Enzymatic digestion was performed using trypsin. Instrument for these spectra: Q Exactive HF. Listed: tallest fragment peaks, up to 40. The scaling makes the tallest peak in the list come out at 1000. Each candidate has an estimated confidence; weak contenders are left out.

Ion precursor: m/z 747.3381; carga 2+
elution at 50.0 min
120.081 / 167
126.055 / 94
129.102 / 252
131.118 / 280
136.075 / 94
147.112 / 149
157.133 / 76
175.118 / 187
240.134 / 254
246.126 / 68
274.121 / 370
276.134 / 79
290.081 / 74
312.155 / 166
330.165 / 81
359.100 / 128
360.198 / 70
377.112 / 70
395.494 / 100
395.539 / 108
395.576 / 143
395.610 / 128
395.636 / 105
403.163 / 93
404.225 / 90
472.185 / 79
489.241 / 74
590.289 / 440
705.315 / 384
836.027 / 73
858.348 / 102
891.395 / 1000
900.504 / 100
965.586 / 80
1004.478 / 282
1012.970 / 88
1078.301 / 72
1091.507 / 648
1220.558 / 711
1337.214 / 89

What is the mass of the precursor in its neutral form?
That works out to 1492.662 Da: (m/z − 1.00728) × 2.

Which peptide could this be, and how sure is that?
1. LC(cam)ESLWDTEANR [99%]

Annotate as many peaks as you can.
175.118: y1+
360.198: y3+
489.241: y4+
590.289: y5+
705.315: y6+
891.395: y7+
1004.478: y8+
1091.507: y9+
1220.558: y10+
274.121: b2+
403.163: b3+
472.185: b4-H2O+
246.126: a2+
290.081: internal-C(cam)E
312.155: internal-ESL-H2O
330.165: internal-ESL
359.100: internal-C(cam)ES-H2O
377.112: internal-C(cam)ES

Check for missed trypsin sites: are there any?
No missed sites.